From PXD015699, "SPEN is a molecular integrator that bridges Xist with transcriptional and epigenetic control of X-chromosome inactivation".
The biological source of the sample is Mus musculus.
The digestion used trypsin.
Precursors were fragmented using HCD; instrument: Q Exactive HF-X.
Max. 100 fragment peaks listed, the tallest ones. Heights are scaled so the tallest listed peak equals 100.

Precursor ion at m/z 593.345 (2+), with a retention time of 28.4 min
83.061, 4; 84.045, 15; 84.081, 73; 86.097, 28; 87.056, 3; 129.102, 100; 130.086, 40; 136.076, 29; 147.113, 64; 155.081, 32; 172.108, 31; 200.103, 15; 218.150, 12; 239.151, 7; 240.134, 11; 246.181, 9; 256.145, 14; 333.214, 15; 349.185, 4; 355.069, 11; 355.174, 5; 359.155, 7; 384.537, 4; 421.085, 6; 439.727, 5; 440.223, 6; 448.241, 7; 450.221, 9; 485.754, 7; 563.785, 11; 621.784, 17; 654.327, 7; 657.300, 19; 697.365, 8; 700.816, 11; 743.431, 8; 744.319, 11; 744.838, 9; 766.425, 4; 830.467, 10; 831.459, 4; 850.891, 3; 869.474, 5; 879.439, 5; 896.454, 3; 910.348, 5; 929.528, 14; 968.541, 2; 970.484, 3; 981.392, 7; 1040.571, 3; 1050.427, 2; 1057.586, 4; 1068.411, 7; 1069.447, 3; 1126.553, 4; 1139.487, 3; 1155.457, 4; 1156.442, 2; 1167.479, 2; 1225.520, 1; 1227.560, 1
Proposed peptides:
1. KQVSPSELVAK (high)
Calculated monoisotopic mass: 1184.6765 Da
Matched intensity: 51%
Source protein: BEN domain-containing protein 3 (Bend3, Q6PAL0)
Species: Mus musculus
Measured neutral mass: 1184.675 Da
Residues whose order the peaks leave open: P5-L8
Annotated peaks: 84.045 = imm. E-H2O | 84.081 = imm. K-NH3 | 86.097 = imm. L/I | 129.102 = y1-H2O | 130.086 = y1-NH3 | 147.113 = y1 | 218.150 = y2 | 239.151 = b2-H2O | 240.134 = b2-NH3 | 743.431 = y7 | 830.467 = y8 | 869.474 = b8 | 929.528 = y9 | 968.541 = b9 | 1040.571 = y10-NH3 | 1057.586 = y10